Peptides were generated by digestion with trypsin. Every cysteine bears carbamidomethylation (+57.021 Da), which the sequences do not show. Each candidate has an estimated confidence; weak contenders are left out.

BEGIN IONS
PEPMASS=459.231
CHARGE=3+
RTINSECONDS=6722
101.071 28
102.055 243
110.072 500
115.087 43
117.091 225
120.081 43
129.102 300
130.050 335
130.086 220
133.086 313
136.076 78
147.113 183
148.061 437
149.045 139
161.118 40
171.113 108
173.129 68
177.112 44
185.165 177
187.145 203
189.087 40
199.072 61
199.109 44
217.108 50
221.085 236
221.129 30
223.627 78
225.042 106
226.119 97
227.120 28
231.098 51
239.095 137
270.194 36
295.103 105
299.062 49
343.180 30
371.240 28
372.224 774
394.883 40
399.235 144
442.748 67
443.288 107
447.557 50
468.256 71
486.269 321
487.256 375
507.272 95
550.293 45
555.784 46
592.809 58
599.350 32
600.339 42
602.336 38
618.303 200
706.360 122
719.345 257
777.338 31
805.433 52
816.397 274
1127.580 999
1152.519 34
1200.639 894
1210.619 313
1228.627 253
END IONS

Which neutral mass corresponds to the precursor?
1374.671 Da, which is the difference m/z − 1.00728 multiplied by 3.

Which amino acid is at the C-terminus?
Glutamate, i.e. E.

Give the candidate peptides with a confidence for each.
RLESLERENTE - 99%

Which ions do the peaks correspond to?
y1 = 148.061; y6 = 777.338; b2 = 270.194; b3 = 399.235; b4 = 486.269; b5 = 599.350; b7++ = 442.748; b8++ = 507.272; b9 = 1127.580; b10 = 1228.627; y1-H2O = 130.050; y2-H2O = 231.098; b4-H2O = 468.256; b9-NH3++ = 555.784; b10-H2O = 1210.619; a3 = 371.240; a10 = 1200.639; imm. E = 102.055

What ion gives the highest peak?
The ion b9 accounts for m/z 1127.580: the first 9 residues (RLESLEREN), charge 1+.

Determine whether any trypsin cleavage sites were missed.
Yes: after R1 and R7 (2 in all).

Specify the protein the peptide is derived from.
Campylobacter invasion antigen D C-terminal domain-containing protein (F7209_01195, A0ABD6HHN2, Helicobacter pylori), residues 153 to 163; it is shared, with other genes numbering 23.